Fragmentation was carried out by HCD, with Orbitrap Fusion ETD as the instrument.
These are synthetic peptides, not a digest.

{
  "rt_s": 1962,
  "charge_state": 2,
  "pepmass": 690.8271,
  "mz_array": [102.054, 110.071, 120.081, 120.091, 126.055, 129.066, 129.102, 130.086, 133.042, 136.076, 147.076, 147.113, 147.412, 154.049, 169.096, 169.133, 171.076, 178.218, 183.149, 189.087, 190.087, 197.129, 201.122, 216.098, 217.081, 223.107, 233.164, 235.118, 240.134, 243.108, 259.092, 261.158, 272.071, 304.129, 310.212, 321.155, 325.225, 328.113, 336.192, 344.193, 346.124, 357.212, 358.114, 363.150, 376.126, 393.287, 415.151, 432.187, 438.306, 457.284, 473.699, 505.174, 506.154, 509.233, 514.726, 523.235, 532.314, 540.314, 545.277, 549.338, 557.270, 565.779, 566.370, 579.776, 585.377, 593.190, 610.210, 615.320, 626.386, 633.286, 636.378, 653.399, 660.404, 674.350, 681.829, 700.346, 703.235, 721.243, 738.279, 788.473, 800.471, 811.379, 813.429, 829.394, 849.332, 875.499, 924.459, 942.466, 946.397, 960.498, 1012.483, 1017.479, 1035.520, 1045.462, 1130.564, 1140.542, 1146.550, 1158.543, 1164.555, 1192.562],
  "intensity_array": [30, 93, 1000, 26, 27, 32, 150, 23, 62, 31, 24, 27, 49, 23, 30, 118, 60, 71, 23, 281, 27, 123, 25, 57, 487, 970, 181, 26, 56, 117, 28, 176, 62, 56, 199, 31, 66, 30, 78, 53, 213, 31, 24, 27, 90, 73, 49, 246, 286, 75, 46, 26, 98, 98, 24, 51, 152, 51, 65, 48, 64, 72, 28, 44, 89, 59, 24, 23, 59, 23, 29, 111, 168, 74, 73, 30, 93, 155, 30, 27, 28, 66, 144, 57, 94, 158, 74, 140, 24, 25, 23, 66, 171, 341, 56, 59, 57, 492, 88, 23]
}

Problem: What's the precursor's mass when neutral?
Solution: The neutral mass is 1379.640 Da, from (m/z − 1.00728) × 2.

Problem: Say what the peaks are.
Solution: {"120.081": "imm(F)", "223.107": "y(2)", "1158.543": "b(10)", "217.081": "b(2)", "1045.462": "b(9)", "438.306": "KPVL internal", "189.087": "a(2)", "346.124": "b(3)", "310.212": "PVL internal", "233.164": "LF-CO internal", "261.158": "LF internal", "1035.520": "y(9)", "660.404": "y(6)", "875.499": "y(8)", "721.243": "b(6)", "532.314": "y(5)", "197.129": "PV internal", "169.133": "PV-CO internal", "506.154": "b(4)", "849.332": "b(7)", "703.235": "b(6)-H2O", "376.126": "C[+57.0215]SQ internal", "1164.555": "y(10)", "336.192": "y(3)", "457.284": "PVLF internal", "681.829": "p-H2O++", "325.225": "KPV internal", "133.042": "imm(C(cam))", "1140.542": "b(10)-H2O", "593.190": "b(5)", "1146.550": "y(10)-H2O", "216.098": "SQ internal", "344.193": "SQK internal", "523.235": "b(9)++", "473.699": "b(8)++", "579.776": "b(10)++", "102.054": "imm(E)", "328.113": "b(3)-H2O", "259.092": "EE internal", "788.473": "y(7)", "190.087": "a(2) M+1", "505.174": "EC[+57.0215]SQ internal", "514.726": "b(9)-NH3++", "358.114": "C[+57.0215]SQ-H2O internal", "946.397": "b(8)"}

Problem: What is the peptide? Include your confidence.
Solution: SEEC[+57.0215]SQKPVLFG, firm

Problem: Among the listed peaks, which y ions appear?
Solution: y2, y3, y5, y6, y7, y8, y9 and y10.